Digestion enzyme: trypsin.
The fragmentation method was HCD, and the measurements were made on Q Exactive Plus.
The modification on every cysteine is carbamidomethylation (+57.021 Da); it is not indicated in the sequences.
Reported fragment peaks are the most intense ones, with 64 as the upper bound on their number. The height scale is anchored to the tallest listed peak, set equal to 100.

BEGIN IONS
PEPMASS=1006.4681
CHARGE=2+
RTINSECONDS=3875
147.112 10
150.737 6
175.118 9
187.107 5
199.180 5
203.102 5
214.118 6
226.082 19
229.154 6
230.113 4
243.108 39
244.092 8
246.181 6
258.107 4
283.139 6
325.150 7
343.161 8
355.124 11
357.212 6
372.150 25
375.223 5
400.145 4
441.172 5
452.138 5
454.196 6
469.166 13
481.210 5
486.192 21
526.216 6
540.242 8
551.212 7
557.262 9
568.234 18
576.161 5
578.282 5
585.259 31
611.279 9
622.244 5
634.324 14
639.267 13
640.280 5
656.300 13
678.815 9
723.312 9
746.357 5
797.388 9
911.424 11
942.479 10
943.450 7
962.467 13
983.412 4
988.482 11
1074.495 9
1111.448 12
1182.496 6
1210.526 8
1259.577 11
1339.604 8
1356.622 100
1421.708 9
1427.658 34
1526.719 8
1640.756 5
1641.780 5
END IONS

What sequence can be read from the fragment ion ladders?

Since the precursor at m/z 1006.4681 has charge 2+, its neutral mass is 2010.922 Da.

The y-ion series, read from the C-terminus, with a start of 19.018 (water plus a proton):
y1 147.112: +128.094 = K
y2 246.181: +99.069 = V
y3 375.223: +129.042 = E
y5 634.324: +259.101 = possibly C(+57.02) + V, or M + Q (order not shown)
y6 797.388: +163.064 = Y
y7 911.424: +114.036 = N
y8 1074.495: +163.071 = Y
y10 1259.577: +185.082 = possibly A + N, or G + Q (order not shown)
y11 1356.622: +97.045 = P
y12 1427.658: +71.036 = A
y13 1526.719: +99.061 = V
y14 1640.756: +114.037 = N
Going from the last y ion to the whole peptide (MH+): 371.17 = unidentified residues

Here is the b series, read from the N-terminus and starting from a proton (1.007):
b2 243.108: +242.101 = possibly N + Q (order not shown)
b3 372.150: +129.042 = E
b4 486.192: +114.042 = N
b5 585.259: +99.067 = V
b6 656.300: +71.041 = A

Together the steps give [242.101 Da]ENVAP[185.082 Da]YNY[259.101 Da]EVK, with each open stretch written as its mass.

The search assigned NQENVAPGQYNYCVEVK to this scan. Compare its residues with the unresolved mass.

- NQ: calculated 242.102, observed 242.101
- GQ: calculated 185.080, observed 185.082
- C(+57.02)V: calculated 259.099, observed 259.101
The peptide's calculated mass is 2010.911 Da.

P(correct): 99%
Peak annotations:
* 147.112 = y1
* 214.118 = int(NV)
* 226.082 = b2-NH3
* 229.154 = y2-NH3
* 230.113 = int(QE-CO)
* 243.108 = b2
* 244.092 = int(EN)
* 246.181 = y2
* 258.107 = int(QE)
* 283.139 = int(PGQ)
* 325.150 = int(ENV-H2O)
* 343.161 = int(ENV)
* 355.124 = b3-NH3
* 357.212 = y3-H2O
* 372.150 = b3
* 375.223 = y3
* 469.166 = b4-NH3
* 486.192 = b4
* 568.234 = b5-NH3
* 585.259 = b5
* 634.324 = y5
* 639.267 = b6-NH3
* 656.300 = b6
* 678.815 = y11++
* 723.312 = int(PGQYNY)
* 797.388 = y6
* 911.424 = y7
* 1074.495 = y8
* 1259.577 = y10
* 1339.604 = y11-NH3
* 1356.622 = y11
* 1427.658 = y12
* 1526.719 = y13
* 1640.756 = y14